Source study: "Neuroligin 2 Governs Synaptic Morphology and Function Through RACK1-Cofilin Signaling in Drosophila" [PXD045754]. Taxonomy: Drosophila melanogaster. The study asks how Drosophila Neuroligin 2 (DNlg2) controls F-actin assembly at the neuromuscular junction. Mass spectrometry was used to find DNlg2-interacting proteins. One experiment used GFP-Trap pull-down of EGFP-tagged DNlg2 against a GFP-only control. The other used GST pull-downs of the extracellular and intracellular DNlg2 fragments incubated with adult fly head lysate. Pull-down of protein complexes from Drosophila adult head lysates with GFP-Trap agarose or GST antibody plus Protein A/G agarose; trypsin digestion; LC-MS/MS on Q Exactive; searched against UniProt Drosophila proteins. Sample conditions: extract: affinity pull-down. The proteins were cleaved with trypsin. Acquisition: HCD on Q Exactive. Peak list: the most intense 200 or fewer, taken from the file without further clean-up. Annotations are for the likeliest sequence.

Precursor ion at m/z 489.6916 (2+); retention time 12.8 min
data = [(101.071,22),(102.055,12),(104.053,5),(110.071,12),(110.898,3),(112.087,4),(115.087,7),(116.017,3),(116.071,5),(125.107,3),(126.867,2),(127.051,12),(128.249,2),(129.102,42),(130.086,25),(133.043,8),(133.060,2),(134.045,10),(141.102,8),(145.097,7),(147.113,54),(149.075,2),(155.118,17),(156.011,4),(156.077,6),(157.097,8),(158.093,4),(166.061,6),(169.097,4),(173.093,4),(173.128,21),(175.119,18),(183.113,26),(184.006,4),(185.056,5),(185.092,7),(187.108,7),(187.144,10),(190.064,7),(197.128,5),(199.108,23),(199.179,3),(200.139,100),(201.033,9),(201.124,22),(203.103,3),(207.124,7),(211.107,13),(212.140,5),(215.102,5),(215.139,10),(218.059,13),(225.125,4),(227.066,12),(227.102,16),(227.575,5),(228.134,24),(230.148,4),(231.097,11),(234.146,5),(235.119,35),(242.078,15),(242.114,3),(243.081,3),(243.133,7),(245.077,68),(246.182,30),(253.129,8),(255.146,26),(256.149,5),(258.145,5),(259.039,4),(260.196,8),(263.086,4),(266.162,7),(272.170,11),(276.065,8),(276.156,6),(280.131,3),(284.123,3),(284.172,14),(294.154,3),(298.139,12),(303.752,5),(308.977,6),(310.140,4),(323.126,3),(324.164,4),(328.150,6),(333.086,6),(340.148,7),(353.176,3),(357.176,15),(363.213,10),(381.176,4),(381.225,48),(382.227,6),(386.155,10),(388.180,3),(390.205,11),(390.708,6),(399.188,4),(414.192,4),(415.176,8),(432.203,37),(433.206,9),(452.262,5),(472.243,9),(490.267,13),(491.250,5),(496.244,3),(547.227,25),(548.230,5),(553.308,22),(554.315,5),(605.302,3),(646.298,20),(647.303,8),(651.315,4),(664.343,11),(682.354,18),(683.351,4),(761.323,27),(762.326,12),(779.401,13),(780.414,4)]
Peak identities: {"175.119": "y1 +R", "272.170": "y2 +P", "432.203": "y3 +C(+57.02)", "547.227": "y4 +D", "646.298": "y5 +V", "761.323": "y6 +D", "218.059": "b2 +GC(+57.02)", "333.086": "b3 +D", "158.093": "y1-NH3", "255.146": "y2-NH3", "414.192": "y3-H2O", "415.176": "y3-NH3", "190.064": "a2", "112.087": "Imm-R-NH3", "133.043": "Imm-C(cam)", "256.149": "y2-NH3 isotope", "433.206": "y3 isotope", "548.230": "y4 isotope", "647.303": "y5 isotope", "762.326": "y6 isotope"}
Top candidate: GC(+57.02)DVDC(+57.02)PR
ID confidence: 0.99
Close rivals: -
Precursor error: -0.9 ppm
Share of listed intensity explained: 18%
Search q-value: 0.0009
Likely co-fragmented peptide: ISPETAPHK (2+), giving y1 147.113, b2 201.124, y2 284.172, y3 381.225, y4 452.262, y5 553.308, y6 682.354, y7 779.401